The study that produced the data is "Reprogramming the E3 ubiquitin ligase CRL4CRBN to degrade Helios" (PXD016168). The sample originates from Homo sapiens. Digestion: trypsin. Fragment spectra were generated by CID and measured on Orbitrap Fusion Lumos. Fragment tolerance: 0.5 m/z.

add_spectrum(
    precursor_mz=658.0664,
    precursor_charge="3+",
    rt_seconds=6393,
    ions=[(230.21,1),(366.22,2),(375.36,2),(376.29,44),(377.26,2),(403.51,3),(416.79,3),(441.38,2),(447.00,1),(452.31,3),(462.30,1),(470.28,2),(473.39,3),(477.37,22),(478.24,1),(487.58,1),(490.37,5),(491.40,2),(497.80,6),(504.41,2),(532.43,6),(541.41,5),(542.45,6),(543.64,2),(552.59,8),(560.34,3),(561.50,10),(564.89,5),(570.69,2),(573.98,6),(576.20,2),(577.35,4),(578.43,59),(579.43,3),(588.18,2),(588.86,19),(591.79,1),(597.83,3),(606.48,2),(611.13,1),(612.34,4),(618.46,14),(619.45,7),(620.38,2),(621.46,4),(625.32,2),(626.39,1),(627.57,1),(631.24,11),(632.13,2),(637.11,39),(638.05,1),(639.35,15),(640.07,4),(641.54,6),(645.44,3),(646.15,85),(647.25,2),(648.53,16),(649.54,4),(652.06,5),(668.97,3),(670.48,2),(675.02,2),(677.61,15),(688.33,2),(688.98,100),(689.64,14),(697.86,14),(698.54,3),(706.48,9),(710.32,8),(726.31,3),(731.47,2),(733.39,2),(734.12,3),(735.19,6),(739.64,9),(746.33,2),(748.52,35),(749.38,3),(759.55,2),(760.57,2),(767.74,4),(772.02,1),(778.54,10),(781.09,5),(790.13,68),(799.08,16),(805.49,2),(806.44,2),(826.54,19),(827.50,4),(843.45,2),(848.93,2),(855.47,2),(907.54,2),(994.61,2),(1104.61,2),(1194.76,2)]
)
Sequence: [TMT6plex]-QALVGQPASLTVTTK[TMT6plex], 0.99
Elemental formula: C82[13C]8H156N20[15N]2O26
Precursor error: +0.2 ppm
Matched intensity: 58%
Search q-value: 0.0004
From protein: Tripartite motif-containing protein 3 (TRIM3, O75382)
Stretches of unproven order: Q1-L3, P7-A8
What each peak is:
- 376.29: y1
- 377.26: y1 13C
- 477.37: y2
- 478.24: y2 13C
- 497.80: b8²⁺
- 541.41: b9²⁺
- 542.45: b3
- 543.64: b3 13C
- 573.98: y9²⁺
- 578.43: y3
- 579.43: y3 13C
- 588.86: b10-H2O²⁺
- 639.35: b11-H2O²⁺
- 641.54: b4
- 648.53: b11²⁺
- 677.61: y4
- 688.98: b12-H2O²⁺
- 697.86: b12²⁺
- 698.54: b5
- 739.64: b13-H2O²⁺
- 748.52: b13²⁺
- 778.54: y5
- 790.13: b14-H2O²⁺
- 799.08: b14²⁺ or y14-H2O²⁺
- 826.54: b6
- 827.50: b6 13C
- 994.61: b8
- 1194.76: b10